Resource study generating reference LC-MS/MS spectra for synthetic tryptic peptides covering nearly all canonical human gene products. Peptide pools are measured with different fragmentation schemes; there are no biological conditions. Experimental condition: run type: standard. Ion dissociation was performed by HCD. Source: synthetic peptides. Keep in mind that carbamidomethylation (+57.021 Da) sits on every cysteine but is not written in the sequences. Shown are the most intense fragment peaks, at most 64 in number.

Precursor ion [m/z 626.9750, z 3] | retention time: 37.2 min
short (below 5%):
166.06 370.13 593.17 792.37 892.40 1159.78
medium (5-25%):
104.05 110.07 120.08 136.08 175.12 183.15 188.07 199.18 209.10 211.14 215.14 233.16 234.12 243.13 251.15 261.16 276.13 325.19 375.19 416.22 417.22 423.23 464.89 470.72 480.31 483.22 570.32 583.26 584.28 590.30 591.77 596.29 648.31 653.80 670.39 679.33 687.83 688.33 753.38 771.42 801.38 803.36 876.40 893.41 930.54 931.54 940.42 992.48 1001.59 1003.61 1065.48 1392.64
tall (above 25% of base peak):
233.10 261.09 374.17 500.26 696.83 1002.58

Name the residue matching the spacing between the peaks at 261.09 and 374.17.
Delta = 113.08; match: leucine or isoleucine (L/I) (residue mass 113.08).

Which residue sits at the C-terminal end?
Arginine (R).

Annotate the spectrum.
104.05 [immonium M], 110.07 [immonium H], 175.12 [y1], 183.15 [internal IP-CO], 211.14 [internal IP], 215.14 [internal EI-CO], 233.10 [a2], 243.13 [internal EI], 261.09 [b2], 325.19 [internal PLN], 374.17 [b3], 470.72 [y8 2+], 500.26 [y4], 583.26 [y10-NH3 2+], 590.30 [internal PLNQH], 591.77 [y10 2+], 648.31 [y11 2+], 687.83 [y12-H2O 2+], 688.33 [y12-NH3 2+], 696.83 [y12 2+], 753.38 [y13 2+], 803.36 [y7], 940.42 [y8], 1392.64 [y12]

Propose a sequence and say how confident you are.
MEIIPLNQHTSDPNNR
Reliability: 99%

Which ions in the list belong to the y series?
y1, y4, y7, y8, y10, y11, y12 and y13.

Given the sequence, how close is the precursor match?
The theoretical value, m/z 626.9757, yields a relative error of -1.2 ppm.